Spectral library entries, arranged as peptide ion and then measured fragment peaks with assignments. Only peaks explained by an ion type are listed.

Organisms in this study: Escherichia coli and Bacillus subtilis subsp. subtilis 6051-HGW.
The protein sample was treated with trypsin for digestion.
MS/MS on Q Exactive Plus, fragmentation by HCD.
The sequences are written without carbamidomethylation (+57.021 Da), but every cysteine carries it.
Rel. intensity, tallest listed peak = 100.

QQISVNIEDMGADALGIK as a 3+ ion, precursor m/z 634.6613
<pre>
147.112[7%] <y1>
228.135[5%] <internal NI>
239.113[6%] <b2-H2O>
240.098[9%] <b2-NH3>
257.124[9%] <b2>
315.131[6%] <internal GADA>
317.218[28%] <y3>
352.200[7%] <b3-H2O>
353.182[9%] <b3-NH3>
370.208[7%] <b3>
414.236[6%] <internal ISVN>
430.304[9%] <y4>
439.229[8%] <b4-H2O>
440.221[7%] <b4-NH3>
457.241[10%] <b4>
501.340[18%] <y5>
538.299[9%] <b5-H2O>
616.368[12%] <y6>
652.346[11%] <b6-H2O>
653.326[6%] <b6-NH3>
670.350[36%] <b6>
687.407[21%] <y7>
744.426[100%] <y8>
766.416[9%] <b7-NH3>
875.466[24%] <y9>
990.486[46%] <y10>
1027.512[6%] <b9>
</pre>
P(correct): 99%

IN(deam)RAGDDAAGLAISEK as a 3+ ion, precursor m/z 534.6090
<pre>
129.103[49%] <y1-H2O>
130.086[18%] <y1-NH3>
143.118[27%] <internal GL-CO>
147.113[34%] <y1>
157.133[18%] <internal LA-CO>
171.113[8%] <internal GL>
185.128[6%] <internal LA>
201.123[5%] <a2>
229.118[5%] <b2>
242.150[24%] <internal AGL>
258.145[17%] <y2-H2O>
276.155[7%] <y2>
363.189[56%] <y3>
372.169[23%] <b7(2+)>
407.690[8%] <b8(2+)>
476.272[47%] <y4>
547.308[100%] <y5>
628.304[10%] <b6>
660.391[22%] <y6>
687.355[5%] <y14(2+)>
717.414[89%] <y7>
743.331[56%] <b7>
744.868[36%] <y15(2+)>
788.454[42%] <y8>
814.368[71%] <b8>
942.427[51%] <b10>
</pre>
P(correct): 98%